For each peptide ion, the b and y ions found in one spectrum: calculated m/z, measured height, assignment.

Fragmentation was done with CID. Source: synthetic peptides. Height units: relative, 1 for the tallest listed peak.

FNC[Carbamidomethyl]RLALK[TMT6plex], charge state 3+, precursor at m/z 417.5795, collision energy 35
x=245.184 y=0.20 "y2++"
x=262.119 y=0.15 "b2"
x=280.702 y=0.03 "y3++"
x=289.629 y=0.03 "b4++"
x=346.171 y=0.10 "b5++"
x=376.276 y=0.76 "y1"
x=381.689 y=0.26 "b6++"
x=438.231 y=0.13 "b7++"
x=489.360 y=0.68 "y2"
x=495.310 y=1.00 "y6++"
x=552.331 y=0.51 "y7++"
x=560.397 y=0.15 "y3"
x=578.250 y=0.04 "b4"
x=673.481 y=0.02 "y4"
x=691.334 y=0.03 "b5"
x=762.372 y=0.11 "b6"

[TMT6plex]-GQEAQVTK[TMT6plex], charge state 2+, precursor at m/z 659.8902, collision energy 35
x=287.192 y=0.13 "b1"
x=376.276 y=0.55 "y1"
x=388.247 y=0.05 "y5++"
x=415.250 y=0.26 "b2"
x=477.323 y=0.76 "y2"
x=516.798 y=0.27 "y7++"
x=544.293 y=1.00 "b3"
x=576.392 y=0.50 "y3"
x=615.330 y=0.64 "b4"
x=704.450 y=0.34 "y4"
x=743.389 y=0.76 "b5"
x=775.488 y=0.89 "y5"
x=842.457 y=0.63 "b6"
x=904.530 y=0.35 "y6"
x=943.505 y=0.33 "b7"
x=1032.589 y=0.09 "y7"

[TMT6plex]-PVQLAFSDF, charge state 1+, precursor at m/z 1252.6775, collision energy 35
x=426.291 y=0.09 "b2"
x=554.350 y=0.31 "b3"
x=667.434 y=0.34 "b4"
x=738.471 y=0.54 "b5"
x=885.540 y=0.48 "b6"
x=972.572 y=0.25 "b7"
x=1087.599 y=1.00 "b8"

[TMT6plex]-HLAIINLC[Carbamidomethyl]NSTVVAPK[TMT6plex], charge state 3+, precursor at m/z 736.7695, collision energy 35
x=376.276 y=0.08 "y1"
x=446.284 y=0.04 "b6++"
x=473.328 y=0.57 "y2"
x=502.826 y=0.03 "b7++"
x=544.366 y=0.33 "y3"
x=551.350 y=0.02 "b3"
x=582.842 y=0.04 "b8++"
x=639.863 y=0.09 "b9++"
x=643.434 y=0.65 "y4"
x=659.374 y=0.02 "y10++"
x=664.434 y=0.05 "b4"
x=683.379 y=0.17 "b10++"
x=716.395 y=0.14 "y11++"
x=742.502 y=0.04 "y5"
x=777.518 y=0.05 "b5"
x=783.437 y=0.43 "b12++"
x=832.971 y=0.71 "b13++"
x=843.550 y=0.06 "y6"
x=868.490 y=1.00 "b14++"
x=891.561 y=0.03 "b6"
x=930.582 y=0.03 "y7"
x=1004.645 y=0.03 "b7"
x=1044.625 y=0.03 "y8"
x=1164.676 y=0.01 "b8"

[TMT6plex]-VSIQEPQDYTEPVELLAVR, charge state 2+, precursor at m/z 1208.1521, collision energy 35
x=416.271 y=0.14 "b2"
x=458.309 y=0.03 "y4"
x=529.355 y=0.16 "b3"
x=571.393 y=0.12 "y5"
x=657.413 y=0.34 "b4"
x=700.435 y=0.05 "y6"
x=786.456 y=0.76 "b5"
x=799.504 y=0.01 "y7"
x=815.428 y=0.01 "y14++"
x=879.949 y=0.01 "y15++"
x=883.509 y=0.03 "b6"
x=896.556 y=0.54 "y8"
x=1011.567 y=0.08 "b7"
x=1025.599 y=0.10 "y9"
x=1126.647 y=0.76 "y10"
x=1289.710 y=0.92 "y11"
x=1390.705 y=0.07 "b10"
x=1404.737 y=0.10 "y12"
x=1519.748 y=0.28 "b11"
x=1532.796 y=0.03 "y13"
x=1629.848 y=1.00 "y14"
x=1715.869 y=0.02 "b13"
x=1758.891 y=0.12 "y15"
x=1844.911 y=0.04 "b14"
x=1886.949 y=0.06 "y16"
x=1957.996 y=0.03 "b15"
x=2000.033 y=0.03 "y17"

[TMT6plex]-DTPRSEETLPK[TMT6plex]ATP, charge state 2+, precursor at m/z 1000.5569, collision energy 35
x=345.197 y=0.07 "b1"
x=446.245 y=0.02 "b2"
x=629.827 y=0.01 "b9++"
x=645.413 y=0.03 "y4"
x=699.399 y=0.04 "b4"
x=729.412 y=0.05 "y11++"
x=742.466 y=0.22 "y5"
x=777.938 y=0.08 "y12++"
x=786.431 y=0.04 "b5"
x=828.462 y=1.00 "y13++"
x=855.550 y=0.04 "y6"
x=856.983 y=0.23 "b11++"
x=892.501 y=0.38 "b12++"
x=915.473 y=0.13 "b6"
x=943.025 y=0.49 "b13++"
x=956.598 y=0.20 "y7"
x=1044.516 y=0.06 "b7"
x=1085.640 y=0.07 "y8"
x=1145.564 y=0.02 "b8"
x=1214.683 y=0.04 "y9"
x=1258.648 y=0.15 "b9"
x=1301.715 y=0.03 "y10"
x=1554.869 y=0.02 "y12"
x=1655.917 y=0.03 "y13"